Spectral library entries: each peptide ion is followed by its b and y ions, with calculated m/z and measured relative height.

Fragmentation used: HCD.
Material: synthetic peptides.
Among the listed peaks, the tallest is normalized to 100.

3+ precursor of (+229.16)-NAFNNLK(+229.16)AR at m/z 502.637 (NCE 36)
175.119,100 [y1+];246.156,11 [y2+]
302.211,3 [y3++];344.213,30 [b1+]
358.753,10 [y4++];415.250,69 [b2+]
415.774,7 [y5++];472.796,8 [y6++]
546.330,16 [y7++];562.319,41 [b3+]
581.848,33 [y8++];603.414,6 [y3+]
630.877,61 [b7++];666.395,67 [b8++]
716.498,3 [y4+];790.405,42 [b5+]
830.541,5 [y5+];903.489,9 [b6+]
944.584,10 [y6+];1091.652,4 [y7+]
1162.689,5 [y8+]

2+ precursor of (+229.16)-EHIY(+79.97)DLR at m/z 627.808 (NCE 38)
175.119,19 [y1+];288.203,100 [y2+]
359.213,13 [b1+];426.696,4 [b4++]
448.705,2 [y6++];484.210,13 [b5++]
496.272,14 [b2+];609.356,6 [b3+]
646.260,2 [y4+];759.344,2 [y5+]
852.385,3 [b4+];896.403,5 [y6+]
967.412,20 [b5+];1080.496,2 [b6+]

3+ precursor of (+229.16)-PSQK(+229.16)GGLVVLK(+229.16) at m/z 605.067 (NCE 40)
376.276,78 [y1+];414.255,12 [b2+]
450.289,17 [b4++];478.800,10 [b5++]
489.360,57 [y2+];507.311,40 [b6++]
542.314,10 [b3+];563.853,74 [b7++]
588.428,48 [y3+];613.387,100 [b8++]
636.444,9 [y8++];662.921,55 [b9++]
687.497,22 [y4+];700.474,10 [y9++]
719.463,22 [b10++];743.990,10 [y10++]
800.581,5 [y5+];857.602,9 [y6+]
899.571,3 [b4+];914.624,21 [y7+]
956.593,3 [b5+];1013.614,3 [b6+]
1126.698,7 [b7+];1225.767,7 [b8+]
1324.835,5 [b9+]

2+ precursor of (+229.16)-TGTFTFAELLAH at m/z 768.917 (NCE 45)
156.077,100 [y1+];227.114,19 [y2+]
331.218,6 [b1+];340.198,2 [y3+]
388.239,5 [b2+];489.287,17 [b3+]
636.355,19 [b4+];737.403,33 [b5+]
884.472,19 [b6+];955.509,18 [b7+]
1084.551,14 [b8+];1197.635,1 [b9+]

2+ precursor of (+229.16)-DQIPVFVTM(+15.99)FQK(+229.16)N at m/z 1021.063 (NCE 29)
345.197,25 [b1+];473.256,50 [b2+]
490.319,5 [y2+];586.340,100 [b3+]
618.377,8 [y3+];683.393,2 [b4+]
728.397,2 [y10++];765.446,5 [y4+]
782.461,12 [b5+];912.481,2 [y5+]
929.529,10 [b6+];955.036,20 [b12++]
1013.529,15 [y6+];1028.598,8 [b7+]
1112.597,5 [y7+];1129.646,2 [b8+]
1259.666,8 [y8+];1455.787,27 [y10+]